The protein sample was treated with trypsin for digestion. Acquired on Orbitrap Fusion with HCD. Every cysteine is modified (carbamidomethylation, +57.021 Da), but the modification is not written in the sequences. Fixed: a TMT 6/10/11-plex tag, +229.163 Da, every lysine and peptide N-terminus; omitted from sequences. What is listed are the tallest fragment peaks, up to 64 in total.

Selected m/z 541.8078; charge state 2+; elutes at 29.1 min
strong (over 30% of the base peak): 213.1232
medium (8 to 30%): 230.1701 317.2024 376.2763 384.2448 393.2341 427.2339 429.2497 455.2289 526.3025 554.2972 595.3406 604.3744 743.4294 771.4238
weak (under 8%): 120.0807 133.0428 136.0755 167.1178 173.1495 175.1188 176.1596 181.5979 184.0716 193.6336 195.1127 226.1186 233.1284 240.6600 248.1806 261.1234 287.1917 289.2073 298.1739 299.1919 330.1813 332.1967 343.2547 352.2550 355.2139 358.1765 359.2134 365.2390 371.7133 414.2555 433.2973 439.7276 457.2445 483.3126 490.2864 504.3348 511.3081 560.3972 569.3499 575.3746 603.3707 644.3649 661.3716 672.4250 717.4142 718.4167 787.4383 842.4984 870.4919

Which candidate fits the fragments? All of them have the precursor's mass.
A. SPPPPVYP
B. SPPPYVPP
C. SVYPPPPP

Answer: B
b and y ions matched in the spectrum: 3 for A, 6 for B and 3 for C.

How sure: 0.95
Peak annotations: y2+ at 213.1232 | whole tag at 230.1701 | int. PPPY at 455.2289 | a5+ at 743.4294 | b5+ at 771.4238 | b1+ at 317.2024 | int. PPPYV at 554.2972 | y4-H2O+ at 457.2445 | int. PPY at 358.1765 | a6+ at 842.4984 | b2+ at 414.2555 | a1+ at 289.2073 | y2-H2O+ at 195.1127 | immonium Y at 136.0755 | b6+ at 870.4919 | b3+ at 511.3081 | a3+ at 483.3126